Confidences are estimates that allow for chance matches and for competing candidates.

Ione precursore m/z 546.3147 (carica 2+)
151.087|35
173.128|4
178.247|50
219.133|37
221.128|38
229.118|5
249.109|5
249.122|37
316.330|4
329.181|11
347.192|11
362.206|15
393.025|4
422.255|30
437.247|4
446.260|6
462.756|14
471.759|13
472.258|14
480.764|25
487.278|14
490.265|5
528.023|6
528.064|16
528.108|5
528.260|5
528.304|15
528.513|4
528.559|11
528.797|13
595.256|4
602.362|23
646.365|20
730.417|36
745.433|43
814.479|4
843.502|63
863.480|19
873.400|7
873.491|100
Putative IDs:
1) TFIQRVQSL [99%]
Theoretical neutral mass: 1090.6135 Da; Intensity explained: 71%; Protein's organism: Homo sapiens; Observed mass: 1090.615 Da
Assigned peaks: 219.133 y2, 221.128 a2, 249.122 b2, 329.181 y3-H2O, 347.192 y3, 362.206 b3, 422.255 y7++, 437.247 b7++, 446.260 y4, 471.759 b8-H2O++, 472.258 b4-H2O, 480.764 b8++, 487.278 y8-NH3++, 490.265 b4, 602.362 y5, 646.365 b5, 730.417 y6, 745.433 b6, 843.502 y7, 873.491 b7

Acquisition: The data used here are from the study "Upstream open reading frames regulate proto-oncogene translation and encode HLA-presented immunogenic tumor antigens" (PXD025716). Source species: Homo sapiens. Recorded for this sample: material: CD34-enriched hematopoietic progenitor cells from mobilized blood; clinical group: benign (no hematological malignancy); extract: HLA class I peptides (W6/32 immunoaffinity); method: nano-LC-MS/MS, Orbitrap Fusion Lumos, CID, positive. Note that the peptides were measured with no protease digestion. Fragmentation was carried out by CID.